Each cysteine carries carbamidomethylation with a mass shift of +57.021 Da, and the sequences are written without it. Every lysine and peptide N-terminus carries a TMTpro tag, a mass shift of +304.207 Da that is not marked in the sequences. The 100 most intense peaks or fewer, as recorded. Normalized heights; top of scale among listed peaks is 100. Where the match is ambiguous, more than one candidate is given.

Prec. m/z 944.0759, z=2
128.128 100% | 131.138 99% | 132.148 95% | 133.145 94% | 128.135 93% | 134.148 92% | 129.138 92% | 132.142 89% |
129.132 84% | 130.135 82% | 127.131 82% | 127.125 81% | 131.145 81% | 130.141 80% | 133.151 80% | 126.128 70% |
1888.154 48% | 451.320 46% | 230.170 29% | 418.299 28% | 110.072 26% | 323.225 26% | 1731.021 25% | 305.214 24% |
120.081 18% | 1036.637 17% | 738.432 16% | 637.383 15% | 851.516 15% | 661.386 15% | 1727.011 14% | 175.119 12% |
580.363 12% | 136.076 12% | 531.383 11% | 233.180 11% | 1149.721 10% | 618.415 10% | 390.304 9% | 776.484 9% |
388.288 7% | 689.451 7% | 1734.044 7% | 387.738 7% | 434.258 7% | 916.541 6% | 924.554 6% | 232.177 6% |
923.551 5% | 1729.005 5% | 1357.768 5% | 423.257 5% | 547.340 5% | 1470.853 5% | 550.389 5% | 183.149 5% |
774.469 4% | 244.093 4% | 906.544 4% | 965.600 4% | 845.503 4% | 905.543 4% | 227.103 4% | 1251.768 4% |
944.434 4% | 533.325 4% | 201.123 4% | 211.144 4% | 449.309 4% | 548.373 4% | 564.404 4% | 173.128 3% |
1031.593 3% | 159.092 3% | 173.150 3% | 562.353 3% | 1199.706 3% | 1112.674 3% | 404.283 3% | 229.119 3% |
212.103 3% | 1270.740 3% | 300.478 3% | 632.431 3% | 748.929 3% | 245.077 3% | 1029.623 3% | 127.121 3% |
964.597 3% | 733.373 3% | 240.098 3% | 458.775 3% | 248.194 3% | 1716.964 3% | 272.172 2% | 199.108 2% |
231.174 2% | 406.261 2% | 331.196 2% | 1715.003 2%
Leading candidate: LLSASFLLTGEK (secure)
PTMs: only the fixed ones
Formula: C75[13C]14H149N15[15N]4O24
Matched intensity: 80%
Cleavages seen: 11 of 11
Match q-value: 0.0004
Protein: Huntingtin (HTT, A0A9F5J5A1)
Organism: Python bivittatus
Annotation: [(120.081, "imm(F)"), (126.128, "reporter"), (127.121, "reporter"), (127.125, "reporter"), (127.131, "reporter"), (128.128, "reporter"), (128.135, "reporter"), (129.132, "reporter"), (129.138, "reporter"), (130.135, "reporter"), (130.141, "reporter"), (131.138, "reporter"), (131.145, "reporter"), (132.142, "reporter"), (132.148, "reporter"), (133.145, "reporter"), (133.151, "reporter"), (134.148, "reporter"), (305.214, "cleaved tag"), (390.304, "a1"), (418.299, "b1"), (451.320, "y1"), (531.383, "b2"), (562.353, "y2-H2O"), (580.363, "y2"), (618.415, "b3"), (637.383, "y3"), (689.451, "b4"), (738.432, "y4"), (776.484, "b5"), (851.516, "y5"), (905.543, "b6-H2O"), (906.544, "b6-H2O M+1"), (923.551, "b6"), (924.554, "b6 M+1"), (964.597, "y6"), (1036.637, "b7"), (1149.721, "b8")]

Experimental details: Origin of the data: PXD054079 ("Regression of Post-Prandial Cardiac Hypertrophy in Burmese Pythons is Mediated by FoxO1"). Origin (species): Python bivittatus. Sample conditions: material: heart ventricle tissue; mixed: pooled feeding timepoints (TMT multiplex). Proteolysis: trypsin. The spectra were recorded on Q Exactive HF-X. Note that fragments of known charge are reported as if singly charged.